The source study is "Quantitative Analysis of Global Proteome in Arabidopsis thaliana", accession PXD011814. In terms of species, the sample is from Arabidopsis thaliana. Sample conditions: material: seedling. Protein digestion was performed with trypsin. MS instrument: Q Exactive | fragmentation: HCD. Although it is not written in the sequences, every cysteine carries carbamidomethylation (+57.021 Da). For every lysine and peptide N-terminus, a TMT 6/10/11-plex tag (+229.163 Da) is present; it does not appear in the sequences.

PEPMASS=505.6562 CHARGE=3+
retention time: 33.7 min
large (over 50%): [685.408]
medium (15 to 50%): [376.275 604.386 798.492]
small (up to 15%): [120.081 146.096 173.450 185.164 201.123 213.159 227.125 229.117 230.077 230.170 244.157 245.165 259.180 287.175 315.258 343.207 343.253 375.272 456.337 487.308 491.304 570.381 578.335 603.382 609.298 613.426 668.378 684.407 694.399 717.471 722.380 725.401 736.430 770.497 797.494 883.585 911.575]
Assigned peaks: 185.164 (LV-28 internal), 201.123 (DL-28 internal), 213.159 (LV internal), 229.117 (DL internal), 230.077 (ND internal), 230.170 (intact tag), 244.157 (y2-18^2+), 315.258 (a1), 343.253 (b1), 376.275 (y1), 456.337 (b2), 487.308 (y2-18), 570.381 (b3), 604.386 (y3), 668.378 (b4-17), 685.408 (b4), 717.471 (y4), 770.497 (a5), 798.492 (b5), 883.585 (a6), 911.575 (b6)
Ranked matches: {"LLNDLLVEK": "confident, 99%"}
Formula: C64[13C]8H125N13[15N]2O19 | Theoretical neutral mass: 1513.9485 Da | Precursor mass error: -1.2 ppm | Backbone bonds with an ion: 7 of 8 | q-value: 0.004